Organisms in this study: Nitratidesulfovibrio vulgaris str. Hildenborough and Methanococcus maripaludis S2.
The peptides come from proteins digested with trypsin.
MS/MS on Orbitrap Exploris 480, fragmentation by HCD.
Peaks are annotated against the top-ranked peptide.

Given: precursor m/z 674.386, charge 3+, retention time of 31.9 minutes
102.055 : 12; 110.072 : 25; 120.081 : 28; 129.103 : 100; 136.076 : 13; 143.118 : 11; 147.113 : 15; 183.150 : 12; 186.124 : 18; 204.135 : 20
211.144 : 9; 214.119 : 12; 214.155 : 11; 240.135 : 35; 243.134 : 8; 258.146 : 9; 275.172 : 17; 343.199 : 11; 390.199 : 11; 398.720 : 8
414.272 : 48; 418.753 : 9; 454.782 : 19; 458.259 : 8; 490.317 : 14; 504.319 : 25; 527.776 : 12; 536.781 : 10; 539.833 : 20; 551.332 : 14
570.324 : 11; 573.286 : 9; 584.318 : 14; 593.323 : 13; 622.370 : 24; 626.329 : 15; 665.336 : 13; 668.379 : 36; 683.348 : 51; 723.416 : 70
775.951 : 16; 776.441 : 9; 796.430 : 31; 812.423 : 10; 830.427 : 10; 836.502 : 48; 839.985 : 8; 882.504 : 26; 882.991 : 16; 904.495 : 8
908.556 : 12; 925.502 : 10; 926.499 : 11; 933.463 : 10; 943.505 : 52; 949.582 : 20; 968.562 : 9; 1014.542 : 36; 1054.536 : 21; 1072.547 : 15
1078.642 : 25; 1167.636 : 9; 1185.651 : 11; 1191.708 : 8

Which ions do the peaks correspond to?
{"102.055": "a1", "110.072": "imm H", "129.103": "y1-H2O", "147.113": "y1", "183.150": "internal PL-CO", "186.124": "y2-H2O", "204.135": "y2", "211.144": "internal PL", "240.135": "b2-H2O", "243.134": "internal LE", "258.146": "b2", "414.272": "y4", "418.753": "y8++", "458.259": "internal SEKI", "527.776": "b9-H2O++", "536.781": "b9++", "551.332": "y5", "584.318": "b10-H2O++", "593.323": "b10++", "622.370": "y6", "668.379": "p-H2O+++", "723.416": "y7", "812.423": "b7-H2O", "830.427": "b7", "836.502": "y8", "882.504": "y16++", "925.502": "b8-H2O", "926.499": "b8-NH3", "943.505": "b8", "949.582": "y9", "1054.536": "b9-H2O", "1072.547": "b9", "1078.642": "y10", "1167.636": "b10-H2O", "1185.651": "b10", "1191.708": "y11"}

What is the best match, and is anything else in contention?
{"EKDSEKILEILTAHPLGK": 0.99}

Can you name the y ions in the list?
y1, y2, y4, y5, y6, y7, y8, y9, y10, y11 and y16.

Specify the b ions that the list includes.
b2, b7, b8, b9 and b10.

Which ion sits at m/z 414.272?
The signal at m/z 414.272 is annotated y4: the last 4 residues (PLGK), charge 1+.

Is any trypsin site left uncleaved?
Yes, 2: after K2 and K6.